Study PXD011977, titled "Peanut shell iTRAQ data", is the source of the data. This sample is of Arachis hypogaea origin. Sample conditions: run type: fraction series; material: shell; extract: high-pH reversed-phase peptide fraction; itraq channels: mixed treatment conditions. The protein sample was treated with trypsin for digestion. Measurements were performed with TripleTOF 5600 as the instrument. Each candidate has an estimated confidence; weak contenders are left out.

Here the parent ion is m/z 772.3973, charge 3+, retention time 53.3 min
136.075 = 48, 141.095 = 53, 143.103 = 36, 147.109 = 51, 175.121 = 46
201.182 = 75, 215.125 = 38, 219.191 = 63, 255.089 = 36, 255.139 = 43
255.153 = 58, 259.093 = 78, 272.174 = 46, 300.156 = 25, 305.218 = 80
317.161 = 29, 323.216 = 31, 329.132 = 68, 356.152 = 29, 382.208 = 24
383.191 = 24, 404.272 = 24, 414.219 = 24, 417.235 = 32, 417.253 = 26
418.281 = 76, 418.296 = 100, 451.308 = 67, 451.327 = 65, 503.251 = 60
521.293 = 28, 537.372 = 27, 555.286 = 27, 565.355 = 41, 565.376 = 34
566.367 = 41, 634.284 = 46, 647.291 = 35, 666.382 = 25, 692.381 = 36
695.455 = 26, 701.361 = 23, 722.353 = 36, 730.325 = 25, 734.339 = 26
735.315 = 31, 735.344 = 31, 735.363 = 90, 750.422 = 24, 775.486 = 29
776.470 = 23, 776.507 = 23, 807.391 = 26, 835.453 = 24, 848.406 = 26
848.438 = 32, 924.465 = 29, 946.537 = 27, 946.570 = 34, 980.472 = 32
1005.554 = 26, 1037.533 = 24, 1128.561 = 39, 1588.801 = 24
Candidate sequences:
1. (itraq8)-LFPLGNFDGAMITMGSSPR (90%)
Mods: an iTRAQ 8-plex tag on the N-terminus
Calculated mass: 2314.1757 Da
Precursor mass error: -2.4 ppm
Bond coverage: 8 of 18
Observed mass: 2314.170 Da
Order not shown by the fragments: P3-N6, F7-M11, T13-M14, G15-S17
Matched peaks: 175.121 = y1 | 272.174 = y2 | 418.296 = b1 | 503.251 = y5 | 537.372 = a2 | 565.355 = b2 | 735.344 = y7 | 848.438 = y8 | 946.570 = b6